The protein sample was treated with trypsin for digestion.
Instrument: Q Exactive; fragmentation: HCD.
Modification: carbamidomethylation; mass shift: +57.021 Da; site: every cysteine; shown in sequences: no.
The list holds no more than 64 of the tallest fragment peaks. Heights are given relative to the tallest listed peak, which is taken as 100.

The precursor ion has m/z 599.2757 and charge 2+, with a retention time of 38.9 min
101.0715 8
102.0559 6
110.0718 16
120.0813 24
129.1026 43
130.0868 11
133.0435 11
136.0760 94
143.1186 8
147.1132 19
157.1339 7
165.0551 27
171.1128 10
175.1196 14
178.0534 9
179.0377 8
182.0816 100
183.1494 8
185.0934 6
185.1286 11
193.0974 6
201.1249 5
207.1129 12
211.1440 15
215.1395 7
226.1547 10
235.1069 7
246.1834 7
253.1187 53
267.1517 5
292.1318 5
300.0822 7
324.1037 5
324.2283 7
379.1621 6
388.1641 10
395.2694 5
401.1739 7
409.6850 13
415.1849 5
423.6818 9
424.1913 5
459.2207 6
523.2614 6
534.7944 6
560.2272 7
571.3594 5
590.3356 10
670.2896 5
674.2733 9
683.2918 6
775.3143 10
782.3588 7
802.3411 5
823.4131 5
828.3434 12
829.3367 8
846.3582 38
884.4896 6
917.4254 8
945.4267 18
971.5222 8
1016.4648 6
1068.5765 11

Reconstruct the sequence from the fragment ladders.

Precursor m/z = 599.2757, charge = 2+, neutral mass = 1196.537 Da.

b series, reading in from the N-terminus, initial value a proton (1.007):
b2 324.1037: +323.0964 = a gap, perhaps C(+57.02) + Y
b4 560.2272: +236.1235 = a gap, perhaps H + V
b5 674.2733: +114.0461 = N
b6 775.3143: +101.0410 = T
b7 846.3582: +71.0439 = A
b8 945.4267: +99.0685 = V
b9 1016.4648: +71.0381 = A
Mass difference, last b ion to MH+ minus H2O: 163.07 = Y

The steps fix <gap 323.0964><gap 236.1235>NTAVAY, where a mass stands for residues that they leave open.

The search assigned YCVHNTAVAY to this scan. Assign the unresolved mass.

YC(cam) weighs 323.094, for the gap of 323.0964.
VH weighs 236.127, for the gap of 236.1235.
Its calculated mass is 1196.528 Da, and the precursor gives 1196.537.

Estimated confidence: secure, 99%
Peak assignments: 182.0816 (y1); 253.1187 (y2); 324.1037 (b2); 560.2272 (b4); 674.2733 (b5); 775.3143 (b6); 388.1641 (b6++); 846.3582 (b7); 423.6818 (b7++); 945.4267 (b8); 1016.4648 (b9); 235.1069 (y2-H2O); 379.1621 (b6-H2O++); 828.3434 (b7-H2O); 829.3367 (b7-NH3); 917.4254 (a8); 143.1186 (internal AV-CO); 171.1128 (internal AV); 424.1913 (internal HNTA); 110.0718 (imm H); 133.0435 (imm C(cam)); 136.0760 (imm Y)